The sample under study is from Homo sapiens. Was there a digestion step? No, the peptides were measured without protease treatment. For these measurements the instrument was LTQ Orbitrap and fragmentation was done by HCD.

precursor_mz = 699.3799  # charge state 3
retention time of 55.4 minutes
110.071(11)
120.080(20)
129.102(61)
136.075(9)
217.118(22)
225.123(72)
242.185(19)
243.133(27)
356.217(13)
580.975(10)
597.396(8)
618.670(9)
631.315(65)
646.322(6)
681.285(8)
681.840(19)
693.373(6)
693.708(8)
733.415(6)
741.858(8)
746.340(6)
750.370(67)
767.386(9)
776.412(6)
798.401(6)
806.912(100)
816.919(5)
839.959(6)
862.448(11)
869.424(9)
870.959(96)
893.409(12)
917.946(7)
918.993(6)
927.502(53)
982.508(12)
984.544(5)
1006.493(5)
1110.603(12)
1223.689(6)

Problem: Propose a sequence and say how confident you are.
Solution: [Acetyl]-SILKIHAREIFDSRGNPT (firm)

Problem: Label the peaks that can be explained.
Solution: 217.118 [y2]; 631.315 [y6]; 746.340 [y7]; 893.409 [y8]; 1006.493 [y9]; 646.322 [y11++]; 681.840 [y12++]; 750.370 [y13++]; 806.912 [y14++]; 870.959 [y15++]; 580.975 [y15+++]; 927.502 [y16++]; 618.670 [y16+++]; 243.133 [b2]; 356.217 [b3]; 597.396 [b5]; 733.415 [b12++]; 741.858 [y13-NH3++]; 798.401 [y14-NH3++]; 862.448 [y15-NH3++]; 918.993 [y16-NH3++]; 225.123 [b2-H2O]; 693.373 [p-H2O+++]; 693.708 [p-NH3+++]; 242.185 [internal LK]; 110.071 [Imm-H]; 120.080 [Imm-F]